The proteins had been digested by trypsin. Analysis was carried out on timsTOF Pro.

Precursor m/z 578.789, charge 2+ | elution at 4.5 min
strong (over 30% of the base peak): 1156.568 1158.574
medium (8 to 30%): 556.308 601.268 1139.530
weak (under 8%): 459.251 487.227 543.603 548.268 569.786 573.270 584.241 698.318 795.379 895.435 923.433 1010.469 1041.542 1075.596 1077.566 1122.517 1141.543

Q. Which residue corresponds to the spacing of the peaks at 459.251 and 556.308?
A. Observed 97.057, residue mass 97.053, matched to proline (P).

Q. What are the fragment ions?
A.
- y4, 459.251
- y5, 556.308
- y9, 1041.542
- b4, 487.227
- b5, 601.268
- b6, 698.318
- b7, 795.379
- b8, 923.433
- b9, 1010.469
- b5-NH3, 584.241
- a5, 573.270
- a8, 895.435
- precursor-H2O^2, 569.786
- precursor, 1156.568

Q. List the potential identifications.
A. DRSQNPPQSK [firm, 99%]

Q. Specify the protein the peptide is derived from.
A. CUGBP Elav-like family member 1 (Celf1, P28659), residues 50 to 59; the same sequence is also encoded elsewhere (other genes: 1).

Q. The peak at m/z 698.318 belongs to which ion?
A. The m/z 698.318 peak is b6, meaning the first 6 residues (DRSQNP), charge 1+.

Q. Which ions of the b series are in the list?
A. b4, b5, b6, b7, b8 and b9.

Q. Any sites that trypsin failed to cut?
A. Yes; the enzyme missed 1, after R2.